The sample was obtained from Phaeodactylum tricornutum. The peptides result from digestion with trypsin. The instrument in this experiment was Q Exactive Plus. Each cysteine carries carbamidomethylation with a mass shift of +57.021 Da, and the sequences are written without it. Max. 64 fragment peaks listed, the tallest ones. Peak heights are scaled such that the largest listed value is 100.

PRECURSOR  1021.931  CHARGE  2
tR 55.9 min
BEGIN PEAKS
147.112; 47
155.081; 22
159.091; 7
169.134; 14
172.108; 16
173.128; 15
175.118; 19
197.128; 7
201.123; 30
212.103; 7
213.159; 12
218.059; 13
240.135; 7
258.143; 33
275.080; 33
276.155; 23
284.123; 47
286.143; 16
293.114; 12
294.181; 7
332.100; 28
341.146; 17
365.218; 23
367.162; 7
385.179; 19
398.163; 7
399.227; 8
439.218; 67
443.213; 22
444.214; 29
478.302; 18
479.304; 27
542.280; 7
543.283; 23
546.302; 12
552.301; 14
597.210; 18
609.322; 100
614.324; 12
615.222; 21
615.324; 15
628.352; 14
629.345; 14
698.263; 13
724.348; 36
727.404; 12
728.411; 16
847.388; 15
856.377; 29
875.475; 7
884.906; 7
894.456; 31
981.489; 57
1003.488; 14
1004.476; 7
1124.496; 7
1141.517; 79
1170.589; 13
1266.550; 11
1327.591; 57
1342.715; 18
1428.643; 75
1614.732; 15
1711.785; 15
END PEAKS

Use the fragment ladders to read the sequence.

The precursor has m/z 1021.931 and charge 2+, which gives a neutral mass of 2041.847 Da.

y-ion series, C-terminus onward, starting at 19.018 (water plus a proton):
y1 147.112: +128.094 = K
y2 276.155: +129.043 = E
y3 439.218: +163.063 = Y
y4 552.301: +113.083 = L/I
y5 609.322: +57.021 = G
y6 724.348: +115.026 = D
y8 894.456: +170.108 = a gap that could be A + V, or G + L/I
y9 981.489: +87.033 = S
y10 1141.517: +160.028 = C(+57.02)
y11 1327.591: +186.074 = W
y12 1428.643: +101.052 = T
Between the last y ion and the whole peptide (MH+): 614.21 = unidentified residues

b ions, from the N-terminus, starting at a proton (1.007):
b2 218.059: +217.052 = a gap that could be C(+57.02) + G
b3 275.080: +57.021 = G
b4 332.100: +57.020 = G
b? 615.222: +283.122 = a gap that could be P + W

That gives <gap 217.052>GG<gap 283.122>TWCS<gap 170.108>DGLYEK; these steps do not settle the rest. L = Leu or Ile.

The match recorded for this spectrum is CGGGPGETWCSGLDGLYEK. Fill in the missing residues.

C(cam)G weighs 217.052, for the gap of 217.052.
PGE weighs 283.117, for the gap of 283.122.
GL weighs 170.106, for the gap of 170.108.
Calculated mass 2041.851 Da; observed 2041.847 Da.

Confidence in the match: 0.99
Peak labels: 147.11 is y1, 155.08 is int. GP, 159.09 is imm. W, 212.10 is int. GGP, 218.06 is b2, 258.14 is y2-18, 275.08 is b3, 276.16 is y2, 284.12 is int. PGE, 293.11 is int. YE, 332.10 is b4, 341.15 is int. GPGE, 439.22 is y3, 552.30 is y4, 597.21 is b7-18, 609.32 is y5, 615.22 is b7, 698.26 is b8-18, 724.35 is y6, 847.39 is y15-18^2+, 856.38 is y15^2+, 884.91 is y16^2+, 894.46 is y8, 981.49 is y9, 1124.50 is y10-17, 1141.52 is y10, 1327.59 is y11, 1428.64 is y12